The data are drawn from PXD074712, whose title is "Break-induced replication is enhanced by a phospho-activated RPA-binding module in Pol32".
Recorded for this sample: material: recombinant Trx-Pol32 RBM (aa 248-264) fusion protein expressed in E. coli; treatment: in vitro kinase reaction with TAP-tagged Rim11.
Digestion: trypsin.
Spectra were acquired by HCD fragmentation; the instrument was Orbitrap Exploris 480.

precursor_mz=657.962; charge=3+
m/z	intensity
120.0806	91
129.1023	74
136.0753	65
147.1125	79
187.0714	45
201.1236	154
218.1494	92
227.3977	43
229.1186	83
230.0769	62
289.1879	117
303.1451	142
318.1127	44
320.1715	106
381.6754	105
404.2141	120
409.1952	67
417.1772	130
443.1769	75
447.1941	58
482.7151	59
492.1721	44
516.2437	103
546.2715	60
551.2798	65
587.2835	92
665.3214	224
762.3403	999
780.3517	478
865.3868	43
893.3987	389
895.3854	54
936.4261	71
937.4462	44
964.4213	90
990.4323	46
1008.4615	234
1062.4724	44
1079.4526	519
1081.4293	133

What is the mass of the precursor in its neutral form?
Evaluating 3 × (m/z − 1.00728) gives 1970.864 Da.

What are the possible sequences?
1. YRPETDMADLDNFDAAK (confidence 99%)

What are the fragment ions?
imm. F (120.0806), y_1-H2O (129.1023), imm. Y (136.0753), y_1 (147.1125), int(AD) (187.0714), y_2-NH3 (201.1236), y_2 (218.1494), int(DL) (229.1186), int(DN) (230.0769), y_3 (289.1879), b_2-NH3 (303.1451), int(DMA) (318.1127), b_2 (320.1715), b_6++ (381.6754), y_4 (404.2141), int(PETD) (443.1769), b_7++ (447.1941), b_8++ (482.7151), int(DNFD) (492.1721), b_4 (546.2715), y_5 (551.2798), y_6 (665.3214), b_6 (762.3403), y_7 (780.3517), a_8 (936.4261), b_8 (964.4213), y_9 (1008.4615), y_10-NH3 (1062.4724), b_9 (1079.4526)

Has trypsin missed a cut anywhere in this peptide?
No, none.

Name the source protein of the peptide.
Lysine--tRNA ligase, heat inducible (lysU, P0A8N6, Escherichia coli), residues 336 to 352.

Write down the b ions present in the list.
b2, b4, b6, b7, b8 and b9.